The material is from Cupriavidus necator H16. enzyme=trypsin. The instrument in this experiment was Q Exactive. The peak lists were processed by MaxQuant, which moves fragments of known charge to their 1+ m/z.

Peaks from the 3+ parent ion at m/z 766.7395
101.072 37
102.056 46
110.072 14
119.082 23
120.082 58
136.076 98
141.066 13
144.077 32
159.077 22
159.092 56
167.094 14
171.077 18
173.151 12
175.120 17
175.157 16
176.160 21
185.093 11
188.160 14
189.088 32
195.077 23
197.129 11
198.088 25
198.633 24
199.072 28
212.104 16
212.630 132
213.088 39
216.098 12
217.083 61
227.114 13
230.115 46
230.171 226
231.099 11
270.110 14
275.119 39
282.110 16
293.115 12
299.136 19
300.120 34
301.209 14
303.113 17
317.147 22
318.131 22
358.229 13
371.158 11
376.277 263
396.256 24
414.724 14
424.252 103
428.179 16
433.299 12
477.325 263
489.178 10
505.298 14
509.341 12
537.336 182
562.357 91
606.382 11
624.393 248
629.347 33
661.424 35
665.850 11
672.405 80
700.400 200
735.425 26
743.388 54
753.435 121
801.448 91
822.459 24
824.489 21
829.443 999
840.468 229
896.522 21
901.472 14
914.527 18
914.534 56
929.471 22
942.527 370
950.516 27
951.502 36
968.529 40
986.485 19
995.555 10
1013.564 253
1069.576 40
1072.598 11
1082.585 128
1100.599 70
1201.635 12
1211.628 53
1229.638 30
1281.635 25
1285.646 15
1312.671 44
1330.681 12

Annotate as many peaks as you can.
376.277	y1 +K[TMT6plex]
477.325	y2 +T
624.393	y3 +F
753.435	y4 +E
840.468	y5 +S
968.529	y6 +Q
1069.576	y7 +T
1285.646	y9 +SE
424.252	b1 +[TMT6plex]-H[Carbamidomethyl]
212.630	b1 2+
537.336	b2 +L
700.400	b3 +Y
829.443	b4 +E
942.527	b5 +I
1013.564	b6 +A
1100.599	b7 +S
1229.638	b8 +E
1330.681	b9 +T
665.850	b9 2+
606.382	y3-H2O
735.425	y4-H2O
822.459	y5-H2O
950.516	y6-H2O
951.502	y6-NH3
929.471	y14-NH3 2+
995.555	b6-H2O
1082.585	b7-H2O
1211.628	b8-H2O
1312.671	b9-H2O
396.256	a1
509.341	a2
672.405	a3
801.448	a4
914.534	a5
1072.598	a7
141.066	internal AS-H2O
159.077	internal AS
189.088	internal SE-CO
198.088	internal QS-H2O
199.072	internal SE-H2O
212.104	internal TQ-H2O
213.088	internal ET-H2O
216.098	internal QS
217.083	internal SE
230.115	internal TQ
231.099	internal ET
293.115	internal YE
299.136	internal TQS-H2O
300.120	internal SET-H2O
317.147	internal TQS
318.131	internal SET
101.072	immonium Q
102.056	immonium E
110.072	immonium H
120.082	immonium F
136.076	immonium Y
230.171	whole tag

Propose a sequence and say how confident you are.
[TMT6plex]-H[Carbamidomethyl]LYEIASETQSEFTK[TMT6plex]
ID confidence: 90%

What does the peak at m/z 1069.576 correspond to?
For m/z 1069.576, the assignment is y7: the last 7 residues (TQSEFTK), charge 1+.

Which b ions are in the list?
b1, b2, b3, b4, b5, b6, b7, b8 and b9.